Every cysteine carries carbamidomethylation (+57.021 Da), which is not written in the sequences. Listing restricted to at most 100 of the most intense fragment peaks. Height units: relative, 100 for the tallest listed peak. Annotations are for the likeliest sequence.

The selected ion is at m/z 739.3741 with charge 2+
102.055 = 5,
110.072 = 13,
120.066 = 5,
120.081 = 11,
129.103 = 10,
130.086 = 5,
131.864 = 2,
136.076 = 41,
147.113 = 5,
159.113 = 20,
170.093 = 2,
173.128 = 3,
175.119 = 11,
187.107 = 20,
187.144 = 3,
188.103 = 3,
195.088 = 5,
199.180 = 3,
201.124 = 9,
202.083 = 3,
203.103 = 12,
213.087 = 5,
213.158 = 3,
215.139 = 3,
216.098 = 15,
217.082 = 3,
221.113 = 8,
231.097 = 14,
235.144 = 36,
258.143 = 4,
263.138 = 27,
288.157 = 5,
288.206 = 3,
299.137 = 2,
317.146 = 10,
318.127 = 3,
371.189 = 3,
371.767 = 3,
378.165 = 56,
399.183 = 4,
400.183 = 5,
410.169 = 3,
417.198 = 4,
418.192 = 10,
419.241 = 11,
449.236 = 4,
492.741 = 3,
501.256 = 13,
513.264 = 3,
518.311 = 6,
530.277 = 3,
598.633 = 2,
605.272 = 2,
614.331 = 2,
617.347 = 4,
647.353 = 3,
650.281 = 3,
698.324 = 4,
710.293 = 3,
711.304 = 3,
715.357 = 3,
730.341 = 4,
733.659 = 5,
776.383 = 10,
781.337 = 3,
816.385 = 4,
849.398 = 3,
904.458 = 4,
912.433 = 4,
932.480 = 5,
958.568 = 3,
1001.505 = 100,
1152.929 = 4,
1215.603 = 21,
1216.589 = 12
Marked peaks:
mz,ion
175.119,y1 +R
419.241,y3 +PF
518.311,y4 +V
647.353,y5 +E
904.458,y7 +QE
1001.505,y8 +P
501.256,y8^2
1215.603,y10 +DV
263.138,b2 +YV
378.165,b3 +D
492.741,y8-NH3^2
235.144,a2
102.055,E immonium
120.081,F immonium
136.076,Y immonium
Proposed sequence: YVDVPQEEVPFR (confidence 90%)
Elemental formula: C68H100N16O21
Calculated mass: 1476.7249 Da
Matched intensity: 51%
Cleavages seen: 8 of 11
Protein match: Tubulin-specific chaperone cofactor E-like protein (TBCEL, Q5QJ74)
Residues: 308-319
Neutral mass: 1476.734 Da
Order not fixed by the main ion series: Y1-V2, Q6-E7, P10-F11

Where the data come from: Organism of origin: Homo sapiens. The fragments were produced by HCD.